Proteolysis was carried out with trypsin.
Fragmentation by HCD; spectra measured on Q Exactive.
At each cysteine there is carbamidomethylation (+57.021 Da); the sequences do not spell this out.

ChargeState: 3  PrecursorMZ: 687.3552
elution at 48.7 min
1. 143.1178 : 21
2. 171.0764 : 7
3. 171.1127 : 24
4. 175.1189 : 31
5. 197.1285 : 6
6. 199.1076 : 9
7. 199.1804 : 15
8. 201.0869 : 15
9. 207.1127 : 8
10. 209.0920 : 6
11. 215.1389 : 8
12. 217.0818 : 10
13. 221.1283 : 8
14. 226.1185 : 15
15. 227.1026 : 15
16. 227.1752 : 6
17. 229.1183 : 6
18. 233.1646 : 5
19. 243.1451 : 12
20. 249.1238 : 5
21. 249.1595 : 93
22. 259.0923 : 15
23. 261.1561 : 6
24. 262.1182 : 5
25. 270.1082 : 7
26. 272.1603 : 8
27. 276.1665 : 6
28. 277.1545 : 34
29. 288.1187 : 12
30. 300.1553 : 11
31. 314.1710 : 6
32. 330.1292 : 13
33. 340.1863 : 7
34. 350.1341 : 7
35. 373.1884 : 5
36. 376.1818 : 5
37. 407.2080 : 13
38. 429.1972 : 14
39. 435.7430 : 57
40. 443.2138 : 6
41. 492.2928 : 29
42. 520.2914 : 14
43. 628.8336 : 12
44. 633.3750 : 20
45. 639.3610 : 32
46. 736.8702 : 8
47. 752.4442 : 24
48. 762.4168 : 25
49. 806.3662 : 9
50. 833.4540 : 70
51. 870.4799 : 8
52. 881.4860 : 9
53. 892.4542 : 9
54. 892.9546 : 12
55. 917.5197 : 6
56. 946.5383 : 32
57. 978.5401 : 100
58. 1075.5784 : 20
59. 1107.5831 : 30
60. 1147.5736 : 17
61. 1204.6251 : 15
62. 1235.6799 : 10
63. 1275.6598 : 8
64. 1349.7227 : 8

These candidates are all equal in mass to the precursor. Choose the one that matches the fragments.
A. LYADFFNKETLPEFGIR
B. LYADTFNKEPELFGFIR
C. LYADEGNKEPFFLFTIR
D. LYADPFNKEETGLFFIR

The answer is B.

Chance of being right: 99%
Explained peaks: 978.5401 y8 | 249.1595 a2 | 277.1545 b2 | 639.3610 y5 | 175.1189 y1 | 1107.5831 y9 | 492.2928 y4 | 752.4442 y6 | 288.1187 internal ADT | 892.9546 y15++ isotope | 1235.6799 y10 | 881.4860 y7 | 892.4542 y15++ | 1349.7227 y11 | 270.1082 internal ADT-H2O | 350.1341 internal YAD | 340.1863 internal PEL